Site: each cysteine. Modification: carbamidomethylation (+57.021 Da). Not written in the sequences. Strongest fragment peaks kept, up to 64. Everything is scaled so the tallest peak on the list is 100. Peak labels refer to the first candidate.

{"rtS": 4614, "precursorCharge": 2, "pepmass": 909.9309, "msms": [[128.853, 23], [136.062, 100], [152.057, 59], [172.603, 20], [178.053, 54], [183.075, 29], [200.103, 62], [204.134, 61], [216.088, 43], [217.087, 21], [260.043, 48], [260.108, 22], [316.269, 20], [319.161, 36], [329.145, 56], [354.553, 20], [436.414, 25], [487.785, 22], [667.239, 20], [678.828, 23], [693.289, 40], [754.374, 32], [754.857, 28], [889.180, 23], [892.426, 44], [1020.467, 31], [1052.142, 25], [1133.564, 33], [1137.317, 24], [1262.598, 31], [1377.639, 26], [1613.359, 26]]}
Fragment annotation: 204.134 is y2 +GK, 319.161 is y3 +D, 693.289 is y6 +DQM, 892.426 is y8 +AK, 1020.467 is y9 +Q, 1133.564 is y10 +L, 1262.598 is y11 +E, 1377.639 is y12 +D, 200.103 is b2 +AQ, 329.145 is b3 +E, 183.075 is b2-NH3
Best match: AQELDELQAKDQMDGK (0.99)
Molecular formula: C74H123N21O30S
Calculated mass: 1817.8465 Da
Precursor mass error: +0.4 ppm
Matched intensity: 40%
Bonds covered: 10 of 15
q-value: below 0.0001
Source protein: Glutamyl-tRNA(Gln) amidotransferase subunit A (gatA, Q9RF07)
Neutral mass: 1817.847 Da

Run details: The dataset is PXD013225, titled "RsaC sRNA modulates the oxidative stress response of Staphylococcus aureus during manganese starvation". The specimen is from Staphylococcus aureus. Conditions of this sample: material: cytoplasmic proteins; method: label-free nanoLC-MS/MS. The sample was digested using trypsin.